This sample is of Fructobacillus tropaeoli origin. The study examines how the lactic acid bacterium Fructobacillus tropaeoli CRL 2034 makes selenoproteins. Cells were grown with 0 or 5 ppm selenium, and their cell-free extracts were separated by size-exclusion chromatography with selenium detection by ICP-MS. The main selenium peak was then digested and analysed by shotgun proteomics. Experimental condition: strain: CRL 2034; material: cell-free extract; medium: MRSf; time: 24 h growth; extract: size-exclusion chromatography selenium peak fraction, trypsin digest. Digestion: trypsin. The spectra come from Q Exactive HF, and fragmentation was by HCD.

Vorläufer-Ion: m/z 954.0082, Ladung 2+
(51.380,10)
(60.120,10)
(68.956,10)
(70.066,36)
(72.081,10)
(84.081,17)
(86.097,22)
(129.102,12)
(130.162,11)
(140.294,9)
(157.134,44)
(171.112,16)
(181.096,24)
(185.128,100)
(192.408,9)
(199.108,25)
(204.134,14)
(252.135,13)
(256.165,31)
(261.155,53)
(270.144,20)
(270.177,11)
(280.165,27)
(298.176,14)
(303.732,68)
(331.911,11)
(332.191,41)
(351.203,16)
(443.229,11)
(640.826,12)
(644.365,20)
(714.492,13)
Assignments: 204.13 -> y2 +GK, 261.16 -> y3 +G, 332.19 -> y4 +A, 644.37 -> y7 +LAQ, 185.13 -> b2 +AI, 256.17 -> b3 +A, 129.10 -> y1-H2O, 443.23 -> y5-NH3, 640.83 -> y15-NH3++, 157.13 -> a2, 171.11 -> int PT-CO, 181.10 -> int PT-H2O, 199.11 -> int PT, 252.14 -> int APT-H2O, 270.14 -> int APT, 280.17 -> int PTV-H2O, 298.18 -> int PTV, 70.07 -> immonium P, 72.08 -> immonium V, 84.08 -> immonium K-NH3, 86.10 -> immonium L/I
Ranking:
1. AIAPTVGGGGGGRPDLAQAGGK [0.90]
PTMs: none | Chemical formula: C80H135N27O27 | Theoretical neutral mass: 1906.0021 Da | Error: -0.1 ppm | Matched intensity: 76% | Bonds covered: 6 of 21 | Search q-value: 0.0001 | Source protein: Alanine--tRNA ligase (alaS, A0ABM9MYZ5) | Position in protein: 853-874 | Observed mass: 1906.002 Da